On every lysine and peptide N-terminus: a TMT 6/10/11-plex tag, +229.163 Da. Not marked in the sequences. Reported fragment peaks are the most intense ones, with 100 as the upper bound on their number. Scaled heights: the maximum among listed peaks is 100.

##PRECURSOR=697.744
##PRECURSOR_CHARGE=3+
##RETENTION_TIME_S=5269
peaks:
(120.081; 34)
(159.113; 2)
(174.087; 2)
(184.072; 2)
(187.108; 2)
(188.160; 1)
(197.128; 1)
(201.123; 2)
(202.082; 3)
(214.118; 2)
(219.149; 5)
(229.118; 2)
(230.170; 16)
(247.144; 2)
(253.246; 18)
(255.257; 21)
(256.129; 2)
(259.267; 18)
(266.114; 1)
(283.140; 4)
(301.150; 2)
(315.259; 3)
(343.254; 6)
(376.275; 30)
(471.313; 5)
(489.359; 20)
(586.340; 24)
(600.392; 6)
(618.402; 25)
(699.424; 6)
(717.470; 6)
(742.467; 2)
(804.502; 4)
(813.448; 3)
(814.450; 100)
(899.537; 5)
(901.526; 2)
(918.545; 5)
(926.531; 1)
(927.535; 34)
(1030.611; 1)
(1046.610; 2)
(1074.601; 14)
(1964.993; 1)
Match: LQDLDIFVNSVEIK (confident)
PTMs: only the fixed ones; Elemental formula: C90[13C]8H161N19[15N]2O28; Theoretical neutral mass: 2090.2029 Da; Explained intensity: 84%; Bond coverage: 13 of 13; Observed mass: 2090.210 Da; Peptide ends: one end was not made by the enzyme
Explained peaks:
  376.275 y1
  489.359 y2
  618.402 y3
  717.470 y4
  804.502 y5
  918.545 y6
  343.254 b1
  471.313 b2
  586.340 b3
  699.424 b4
  814.450 b5
  927.535 b6
  1074.601 b7
  600.392 y3-H2O
  901.526 y6-NH3
  315.259 a1
  899.537 a6
  1046.610 a7
  159.113 SV-CO internal
  174.087 NS-CO internal
  184.072 NS-H2O internal
  187.108 SV internal
  201.123 DL-CO internal
  202.082 NS internal
  214.118 VN internal
  219.149 FV-CO internal
  229.118 DL internal
  247.144 FV internal
  283.140 VNS-H2O internal
  301.150 VNS internal
  120.081 immonium F
  230.170 tag ion

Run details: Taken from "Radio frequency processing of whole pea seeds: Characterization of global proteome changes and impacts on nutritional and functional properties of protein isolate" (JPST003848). Source species: Lathyrus oleraceus subsp. oleraceus. Conditions of this sample: material: seed protein isolate. The proteins were cleaved with trypsin. The instrument used was Q Exactive.